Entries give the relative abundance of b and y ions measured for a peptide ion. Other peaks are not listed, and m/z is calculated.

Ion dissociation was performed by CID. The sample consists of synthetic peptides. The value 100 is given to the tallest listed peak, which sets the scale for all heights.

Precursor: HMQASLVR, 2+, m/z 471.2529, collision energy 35
[175.119 6] y1
[269.107 49] b2
[273.174 1] y5²⁺
[274.187 2] y2
[278.121 1] b5²⁺
[334.663 1] b6²⁺
[337.203 1] y6²⁺
[384.197 1] b7²⁺
[387.271 2] y3
[397.165 4] b3
[402.723 5] y7²⁺
[474.303 1] y4
[545.341 24] y5
[555.234 1] b5
[668.318 3] b6
[673.399 100] y6
[767.387 7] b7
[804.440 43] y7

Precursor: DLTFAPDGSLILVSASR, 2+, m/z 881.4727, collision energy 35
[262.151 1] y2
[330.166 2] b3
[333.188 2] y3
[420.220 11] y4
[477.234 1] b4
[519.289 5] y5
[548.271 19] b5
[559.314 3] y11²⁺
[607.841 6] y12²⁺
[632.373 9] y6
[643.359 5] y13²⁺
[645.324 2] b6
[716.893 4] y14²⁺
[745.457 9] y7
[760.351 4] b7
[767.417 11] y15²⁺
[817.373 3] b8
[823.959 4] y16²⁺
[858.541 9] y8
[904.405 2] b9
[945.573 2] y9
[1002.594 3] y10
[1017.489 2] b10
[1117.621 2] y11
[1130.573 7] b11
[1214.674 100] y12
[1243.657 3] b12
[1285.711 16] y13
[1342.725 10] b13
[1429.757 3] b14
[1432.779 3] y14
[1500.794 1] b15
[1587.826 1] b16
[1646.911 1] y16

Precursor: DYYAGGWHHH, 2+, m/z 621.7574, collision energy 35
[279.098 28] b2
[293.136 6] y2
[337.151 1] y5²⁺
[365.662 8] y6²⁺
[401.181 15] y7²⁺
[430.195 13] y3
[442.161 43] b3
[475.693 1] b8²⁺
[482.712 91] y8²⁺
[513.198 16] b4
[544.223 5] b9²⁺
[564.244 86] y9²⁺
[570.219 10] b5
[616.274 1] y4
[627.241 1] b6
[673.295 27] y5
[730.317 100] y6
[801.354 82] y7
[813.320 7] b7
[950.379 16] b8
[964.417 26] y8
[1087.438 35] b9

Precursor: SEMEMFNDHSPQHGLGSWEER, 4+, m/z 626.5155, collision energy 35
[217.082 7] b2
[217.106 7] y3²⁺
[304.162 1] y2
[310.145 1] y4²⁺
[348.122 1] b3
[353.661 1] y5²⁺
[357.505 1] y9³⁺
[382.172 1] y6²⁺
[400.191 1] y10³⁺
[432.542 1] y11³⁺
[433.204 1] y3
[461.553 1] y12³⁺
[467.225 1] y8²⁺
[477.165 1] b4
[507.239 1] y13³⁺
[524.206 1] b13³⁺
[535.754 1] y9²⁺
[543.214 1] b14³⁺
[545.582 1] y14³⁺
[561.205 1] b9²⁺
[583.596 2] y15³⁺
[604.721 1] b10²⁺
[608.205 3] b5
[619.283 1] y4
[632.619 1] y16³⁺
[648.310 1] y11²⁺
[653.247 1] b11²⁺
[676.299 13] y17³⁺
[690.953 1] b18³⁺
[691.826 1] y12²⁺
[706.315 1] y5
[719.313 19] y18³⁺
[733.967 1] b19³⁺
[755.274 1] b6
[760.355 1] y13²⁺
[762.993 100] y19³⁺
[763.337 100] y6
[785.806 1] b13²⁺
[806.008 1] y20³⁺
[814.317 1] b14²⁺
[817.869 1] y14²⁺
[869.317 1] b7
[870.859 1] b15²⁺
[874.890 1] y15²⁺
[876.421 1] y7
[899.370 1] b16²⁺
[933.442 1] y8
[942.886 1] b17²⁺
[984.344 1] b8
[1035.925 1] b18²⁺
[1070.501 1] y9
[1078.466 1] y18²⁺
[1208.435 1] b10
[1208.508 1] y20²⁺
[1295.613 1] y11

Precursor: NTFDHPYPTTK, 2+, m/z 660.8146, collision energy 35
[216.098 7] b2
[248.160 7] y2
[305.166 1] y5²⁺
[308.130 1] b5²⁺
[349.208 4] y3
[353.692 1] y6²⁺
[363.166 3] b3
[422.222 11] y7²⁺
[438.188 1] b7²⁺
[446.261 50] y4
[478.193 11] b4
[479.735 2] y8²⁺
[486.714 1] b8²⁺
[537.238 1] b9²⁺
[553.269 29] y9²⁺
[603.793 17] y10²⁺
[609.324 14] y5
[615.252 49] b5
[706.377 100] y6
[712.305 3] b6
[843.436 45] y7
[875.368 47] b7
[958.463 29] y8
[972.421 4] b8
[1073.469 6] b9
[1105.531 24] y9
[1174.516 9] b10
[1206.579 1] y10

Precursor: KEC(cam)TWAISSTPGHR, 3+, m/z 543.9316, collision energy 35
[175.119 2] y1
[185.103 1] y3²⁺
[233.630 9] y4²⁺
[258.145 3] b2
[260.115 1] b4²⁺
[284.154 2] y5²⁺
[312.178 1] y2
[327.670 1] y6²⁺
[353.155 6] b5²⁺
[369.199 5] y3
[371.186 11] y7²⁺
[388.673 5] b6²⁺
[418.175 2] b3
[427.728 8] y8²⁺
[445.215 10] b7²⁺
[463.246 2] y9²⁺
[466.252 65] y4
[488.731 7] b8²⁺
[519.223 3] b4
[532.247 100] b9²⁺
[556.286 1] y10²⁺
[567.300 10] y5
[582.771 1] b10²⁺
[606.810 1] y11²⁺
[631.298 1] b11²⁺
[654.332 14] y6
[686.825 4] y12²⁺
[705.302 8] b5
[728.338 3] b13²⁺
[741.364 28] y7
[751.346 14] y13²⁺
[776.340 29] b6
[854.448 3] y8
[889.424 14] b7
[925.485 1] y9
[976.456 5] b8
[1063.488 1] b9
[1111.564 1] y10
[1164.535 2] b10
[1212.612 1] y11

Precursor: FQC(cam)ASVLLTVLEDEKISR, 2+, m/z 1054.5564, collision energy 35
[375.235 3] y3
[436.165 5] b3
[503.330 6] y4
[507.202 1] b4
[544.801 7] y9²⁺
[594.234 7] b5
[595.325 7] y10²⁺
[632.373 19] y5
[693.302 4] b6
[708.409 5] y12²⁺
[747.400 21] y6
[757.943 6] y13²⁺
[801.459 7] y14²⁺
[806.387 10] b7
[836.978 7] y15²⁺
[867.443 6] b15²⁺
[876.442 39] y7
[916.993 30] y16²⁺
[919.471 100] b8
[923.985 30] b16²⁺
[967.501 8] b17²⁺
[981.022 20] y17²⁺
[989.526 94] y8
[1020.518 18] b9
[1088.595 28] y9
[1119.587 6] b10
[1189.642 71] y10
[1232.671 7] b11
[1302.726 54] y11
[1361.713 4] b12
[1415.810 58] y12
[1476.740 8] b13
[1514.879 9] y13
[1601.911 15] y14
[1605.783 4] b14
[1672.948 4] y15
[1733.878 5] b15
[1832.979 10] y16
[1846.962 11] b16
[1933.994 7] b17
[1961.037 3] y17